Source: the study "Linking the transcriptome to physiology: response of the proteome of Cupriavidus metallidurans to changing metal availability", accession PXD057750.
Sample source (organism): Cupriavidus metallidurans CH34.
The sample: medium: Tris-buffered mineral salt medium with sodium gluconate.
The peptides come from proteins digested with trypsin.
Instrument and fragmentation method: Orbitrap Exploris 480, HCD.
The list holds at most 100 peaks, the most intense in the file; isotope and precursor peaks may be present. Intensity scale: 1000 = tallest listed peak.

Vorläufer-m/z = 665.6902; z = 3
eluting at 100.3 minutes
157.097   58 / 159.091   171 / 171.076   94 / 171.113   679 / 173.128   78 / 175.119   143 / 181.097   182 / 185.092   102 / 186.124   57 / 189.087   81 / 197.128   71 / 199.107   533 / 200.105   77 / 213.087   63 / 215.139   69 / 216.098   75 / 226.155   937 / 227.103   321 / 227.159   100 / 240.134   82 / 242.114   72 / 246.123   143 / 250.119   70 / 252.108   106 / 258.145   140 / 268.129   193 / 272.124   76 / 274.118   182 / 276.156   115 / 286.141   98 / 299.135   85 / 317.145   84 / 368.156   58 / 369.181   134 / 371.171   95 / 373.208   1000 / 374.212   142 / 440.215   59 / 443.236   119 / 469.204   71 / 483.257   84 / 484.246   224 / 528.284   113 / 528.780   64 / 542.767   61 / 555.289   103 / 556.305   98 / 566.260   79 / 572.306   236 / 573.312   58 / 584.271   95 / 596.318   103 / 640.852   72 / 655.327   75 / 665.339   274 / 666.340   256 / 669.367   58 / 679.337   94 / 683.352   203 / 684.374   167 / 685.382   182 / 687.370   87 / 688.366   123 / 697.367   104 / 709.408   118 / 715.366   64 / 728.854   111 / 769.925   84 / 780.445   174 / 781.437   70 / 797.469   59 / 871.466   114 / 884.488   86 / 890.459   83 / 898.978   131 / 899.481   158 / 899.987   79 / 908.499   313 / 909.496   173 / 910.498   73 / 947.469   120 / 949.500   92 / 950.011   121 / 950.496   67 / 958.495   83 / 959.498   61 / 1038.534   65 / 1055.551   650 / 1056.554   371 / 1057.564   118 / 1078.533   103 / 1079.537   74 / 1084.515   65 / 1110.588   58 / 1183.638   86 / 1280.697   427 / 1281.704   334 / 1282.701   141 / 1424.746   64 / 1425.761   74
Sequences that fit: {"PTSTAGSLPKPSWLAQPEK": "99%"}
Molecular formula: C90H143N23O28 | Cleavages seen: 12 of 18 | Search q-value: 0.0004 | Protein: 5-methyltetrahydropteroyltriglutamate-homocysteine methyltransferase (metE, Q1LD42) | Protein's organism: Cupriavidus metallidurans | Stretches of unproven order: T4-L8, A15-Q16, E18-K19
Assignments:
- 157.10: int PS-CO
- 159.09: Imm-W
- 171.08: int TS-H2O
- 171.11: a2
- 181.10: b2-H2O
- 185.09: int PS
- 189.09: int TS
- 199.11: b2
- 216.10: int AGS
- 226.16: int PK
- 227.10: int PE
- 227.16: int PK isotope
- 246.12: int SW-CO
- 258.15: a3
- 268.13: b3-H2O
- 274.12: int SW
- 276.16: y2
- 286.14: b3
- 317.15: int STAG
- 369.18: b4-H2O
- 371.17: int PSW
- 373.21: y3
- 374.21: y3 isotope
- 440.22: b5-H2O
- 483.26: y4-H2O
- 484.25: y4-NH3
- 528.28: y9++
- 528.78: y9++ isotope
- 555.29: int PSWLA
- 572.31: y5
- 573.31: y5 isotope
- 584.27: b7-H2O
- 596.32: int PKPSW
- 640.85: y11++
- 683.35: int PSWLAQ
- 685.38: y6
- 687.37: a8
- 715.37: b8
- 871.47: y7
- 890.46: y17-NH3++
- 898.98: y17++
- 899.48: y17++ isotope
- 899.99: y17++ 2nd isotope
- 949.50: y18++
- 958.50: y8
- 959.50: y8 isotope
- 1038.53: y9-NH3
- 1055.55: y9
- 1056.55: y9 isotope
- 1057.56: y9 2nd isotope
- 1183.64: y10
- 1280.70: y11
- 1281.70: y11 isotope
- 1282.70: y11 2nd isotope